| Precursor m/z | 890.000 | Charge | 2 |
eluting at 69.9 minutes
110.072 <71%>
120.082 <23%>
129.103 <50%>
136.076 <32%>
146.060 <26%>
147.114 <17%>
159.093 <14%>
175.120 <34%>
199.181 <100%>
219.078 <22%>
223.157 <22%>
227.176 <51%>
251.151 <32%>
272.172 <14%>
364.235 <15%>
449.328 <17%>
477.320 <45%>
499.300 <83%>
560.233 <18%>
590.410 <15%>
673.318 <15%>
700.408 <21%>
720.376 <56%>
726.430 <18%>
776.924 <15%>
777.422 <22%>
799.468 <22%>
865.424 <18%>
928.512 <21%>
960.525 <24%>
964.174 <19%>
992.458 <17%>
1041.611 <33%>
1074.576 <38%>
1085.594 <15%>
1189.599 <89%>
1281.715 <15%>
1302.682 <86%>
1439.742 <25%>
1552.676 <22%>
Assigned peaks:
ion	m/z
y1	175.120
y4	499.300
y6	726.430
y8	960.525
y9	1074.576
y10	1189.599
y11	1302.682
y12	1439.742
y12++	720.376
y13++	776.924
b2	227.176
b4	477.320
b5	590.410
a2	199.181
a4	449.328
int(LH-CO)	223.157
int(LH)	251.151
int(LLH)	364.235
H immonium	110.072
Y immonium	136.076
y13++ iso1	777.422
Candidate: ILLHLDNAYNIPNLR
Probability: 99%
Other possibilities: none
Theoretical neutral mass: 1777.9839 Da
Source protein: Aldehyde oxidase 6 (aox6, F1Q5R8)
Organism: Danio rerio

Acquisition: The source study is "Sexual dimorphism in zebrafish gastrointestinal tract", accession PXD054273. Sample organism: Danio rerio. Proteins were digested with trypsin. Instrument used: Q Exactive HF. Fragmentation used: HCD.